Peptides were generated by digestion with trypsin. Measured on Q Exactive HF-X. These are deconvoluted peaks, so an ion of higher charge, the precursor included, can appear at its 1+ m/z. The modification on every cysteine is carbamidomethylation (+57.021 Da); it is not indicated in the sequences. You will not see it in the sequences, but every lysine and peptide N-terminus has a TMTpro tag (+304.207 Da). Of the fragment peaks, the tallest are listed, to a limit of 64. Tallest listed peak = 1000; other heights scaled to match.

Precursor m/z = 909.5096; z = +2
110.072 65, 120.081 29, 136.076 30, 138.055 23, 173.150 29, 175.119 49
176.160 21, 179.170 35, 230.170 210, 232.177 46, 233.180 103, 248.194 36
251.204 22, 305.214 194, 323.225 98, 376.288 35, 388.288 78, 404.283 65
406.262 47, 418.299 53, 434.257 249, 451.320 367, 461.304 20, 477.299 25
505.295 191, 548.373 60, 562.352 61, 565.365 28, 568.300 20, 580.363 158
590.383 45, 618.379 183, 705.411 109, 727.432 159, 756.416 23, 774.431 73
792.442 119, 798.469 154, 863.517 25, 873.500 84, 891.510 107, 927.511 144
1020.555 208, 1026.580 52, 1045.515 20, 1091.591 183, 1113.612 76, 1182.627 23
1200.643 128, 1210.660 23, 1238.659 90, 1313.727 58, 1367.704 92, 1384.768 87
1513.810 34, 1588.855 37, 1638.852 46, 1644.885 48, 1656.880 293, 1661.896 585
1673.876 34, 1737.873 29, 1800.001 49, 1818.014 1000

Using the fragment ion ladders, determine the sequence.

For precursor m/z 909.5096 and charge 2+: neutral mass 1817.005 Da.

y ladder, starting at 19.018 for water plus a proton, read from the C-terminus:
y1 451.320: +432.302 = K(+304.21)
y2 580.363: +129.043 = E
y3 727.432: +147.069 = F
y4 798.469: +71.037 = A
y5 927.511: +129.042 = E
y6 1026.580: +99.069 = V
y7 1113.612: +87.032 = S
y8 1200.643: +87.031 = S
y9 1313.727: +113.084 = L/I
y10 1384.768: +71.041 = A
Gap from the last y ion to MH+: 433.24 = E with the terminal +304.21

b series | from N-terminus | start H+ (1.007):
b1 434.257: +433.250 = E with the terminal +304.21
b2 505.295: +71.038 = A
b3 618.379: +113.084 = L/I
b4 705.411: +87.032 = S
b5 792.442: +87.031 = S
b6 891.510: +99.068 = V
b7 1020.555: +129.045 = E
b8 1091.591: +71.036 = A
b9 1238.659: +147.068 = F
b10 1367.704: +129.045 = E
MH+ - H2O - last b ion: 432.30 = K(+304.21)

The match is EALSSVEAFEK (calculated mass 1817.007 Da). The ladders do not distinguish L from I.

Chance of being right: 0.99
Fragment annotation:
ion	m/z
immonium F	120.081
cleaved tag	305.214
a1	406.262
b1	434.257
y1	451.320
a2	477.299
b2	505.295
y2-H2O	562.352
y2	580.363
a3	590.383
b3	618.379
b4	705.411
y3	727.432
b5-H2O	774.431
b5	792.442
y4	798.469
a6	863.517
b6-H2O	873.500
b6	891.510
y5	927.511
b7	1020.555
y6	1026.580
b8	1091.591
y7	1113.612
y8-H2O	1182.627
y8	1200.643
a9	1210.660
b9	1238.659
y9	1313.727
b10	1367.704
y10	1384.768
precursor	1818.014